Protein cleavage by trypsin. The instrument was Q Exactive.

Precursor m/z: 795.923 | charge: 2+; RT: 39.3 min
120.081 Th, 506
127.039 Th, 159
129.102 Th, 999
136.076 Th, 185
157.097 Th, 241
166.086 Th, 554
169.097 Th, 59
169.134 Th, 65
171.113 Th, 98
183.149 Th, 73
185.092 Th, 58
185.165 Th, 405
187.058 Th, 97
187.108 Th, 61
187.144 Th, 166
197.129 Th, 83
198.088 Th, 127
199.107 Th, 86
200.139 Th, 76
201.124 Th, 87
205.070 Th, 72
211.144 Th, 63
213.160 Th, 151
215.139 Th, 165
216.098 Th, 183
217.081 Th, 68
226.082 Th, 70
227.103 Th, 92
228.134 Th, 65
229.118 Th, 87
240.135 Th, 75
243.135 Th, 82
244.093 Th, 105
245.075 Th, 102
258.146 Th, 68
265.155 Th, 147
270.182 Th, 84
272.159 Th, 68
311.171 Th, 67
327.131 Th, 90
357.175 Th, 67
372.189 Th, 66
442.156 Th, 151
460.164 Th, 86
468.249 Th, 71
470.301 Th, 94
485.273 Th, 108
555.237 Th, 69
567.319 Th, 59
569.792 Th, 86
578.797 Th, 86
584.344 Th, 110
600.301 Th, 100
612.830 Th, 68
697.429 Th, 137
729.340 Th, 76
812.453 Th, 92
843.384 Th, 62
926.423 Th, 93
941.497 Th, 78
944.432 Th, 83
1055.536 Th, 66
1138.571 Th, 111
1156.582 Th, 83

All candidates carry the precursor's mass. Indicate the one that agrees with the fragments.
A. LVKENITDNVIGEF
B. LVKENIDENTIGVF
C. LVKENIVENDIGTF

LVKENIDENTIGVF (B).

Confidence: 99%
Peak labels:
120.081  imm. F
166.086  y1
185.165  a2
213.160  b2
265.155  y2
270.182  int. IGV
272.159  int. TIG
357.175  int. ENI
372.189  int. KEN
470.301  b4
485.273  int. KENI
567.319  b5-NH3
569.792  b10-H2O^2
578.797  b10^2
584.344  b5
697.429  b6
812.453  b7
941.497  b8
1055.536  b9
1138.571  b10-H2O
1156.582  b10